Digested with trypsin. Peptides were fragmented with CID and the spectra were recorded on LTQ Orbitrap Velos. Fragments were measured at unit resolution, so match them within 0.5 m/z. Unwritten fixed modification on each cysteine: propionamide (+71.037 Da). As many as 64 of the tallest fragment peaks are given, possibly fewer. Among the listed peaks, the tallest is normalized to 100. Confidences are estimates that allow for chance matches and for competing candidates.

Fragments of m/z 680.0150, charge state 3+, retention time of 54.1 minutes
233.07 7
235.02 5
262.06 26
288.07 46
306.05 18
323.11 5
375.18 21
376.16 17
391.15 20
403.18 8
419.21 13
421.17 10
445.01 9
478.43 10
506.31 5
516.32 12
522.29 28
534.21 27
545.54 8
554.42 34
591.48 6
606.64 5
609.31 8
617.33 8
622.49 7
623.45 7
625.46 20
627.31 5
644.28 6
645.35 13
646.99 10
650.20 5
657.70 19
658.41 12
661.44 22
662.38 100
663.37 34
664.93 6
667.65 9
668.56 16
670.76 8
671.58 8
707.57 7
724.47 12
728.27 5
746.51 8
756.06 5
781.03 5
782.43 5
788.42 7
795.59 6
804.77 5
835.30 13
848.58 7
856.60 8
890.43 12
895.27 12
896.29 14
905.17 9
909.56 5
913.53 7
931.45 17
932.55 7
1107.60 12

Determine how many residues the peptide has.
19 residues in total.

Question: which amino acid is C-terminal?
Arginine, i.e. R.

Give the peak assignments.
ion	m/z
y3-H2O	403.18
y3	421.17
y4	478.43
y10²⁺	554.42
b12²⁺	622.49
y5	625.46
y12²⁺	646.99
b13²⁺	657.70
y6	724.47
b7	746.51
b15²⁺	781.03
y7	795.59
y16²⁺	848.58
y17²⁺	905.17
y8	909.56
b9-H2O	913.53
b9	931.45
y10	1107.60

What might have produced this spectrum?
1) TQLSTSQGQPTNAVFGFVR 0.99